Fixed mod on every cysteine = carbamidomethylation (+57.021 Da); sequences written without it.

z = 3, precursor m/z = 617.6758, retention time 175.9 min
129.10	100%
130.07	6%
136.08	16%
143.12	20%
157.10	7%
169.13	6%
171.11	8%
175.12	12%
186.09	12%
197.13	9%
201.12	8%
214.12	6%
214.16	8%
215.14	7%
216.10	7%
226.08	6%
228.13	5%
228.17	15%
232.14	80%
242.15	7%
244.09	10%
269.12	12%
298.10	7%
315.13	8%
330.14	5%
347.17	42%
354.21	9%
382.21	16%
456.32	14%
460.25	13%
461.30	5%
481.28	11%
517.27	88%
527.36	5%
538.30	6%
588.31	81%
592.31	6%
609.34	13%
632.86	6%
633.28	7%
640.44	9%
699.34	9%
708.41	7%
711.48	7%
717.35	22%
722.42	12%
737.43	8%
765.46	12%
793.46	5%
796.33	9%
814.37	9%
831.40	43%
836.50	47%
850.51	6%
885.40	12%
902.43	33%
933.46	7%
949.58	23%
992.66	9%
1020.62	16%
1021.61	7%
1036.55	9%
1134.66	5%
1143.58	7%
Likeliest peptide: VKPGNIVGAIANES(fo)GLAGR (0.85)
PTMs: formylation on S14; Molecular formula: C79H135N25O26; Mass error: +2.5 ppm; Bonds covered: 10 of 18; Measured neutral mass: 1850.006 Da; Order not shown by the fragments: V1-K2, P3-V7, S14-A17
Assignments: 129.10 = int. VG-28, 588.31 = y6, 232.14 = y2, 836.50 = b9, 831.40 = y8, 902.43 = y9, 949.58 = b10, 717.35 = y7, 143.12 = int. GL-28, 382.21 = int. PGNI, 1020.62 = b11, 228.17 = b2, 175.12 = y1, 269.12 = int. PGN, 186.09 = int. AN, 885.40 = y9-17, 765.46 = b8, 481.28 = int. PGNIV, 244.09 = int. NE, 814.37 = y8-17, 699.34 = y7-18, 315.13 = int. ANE, 171.11 = int. GL, 1143.58 = y12, 157.10 = int. VG, 216.10 = int. NE-28, 242.15 = int. GAI, 226.08 = int. NE-18, 538.30 = int. PGNIVG, 228.13 = int. NI, 1134.66 = b12

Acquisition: Proteins were digested with trypsin. Instrument: Q Exactive (fragmentation by HCD).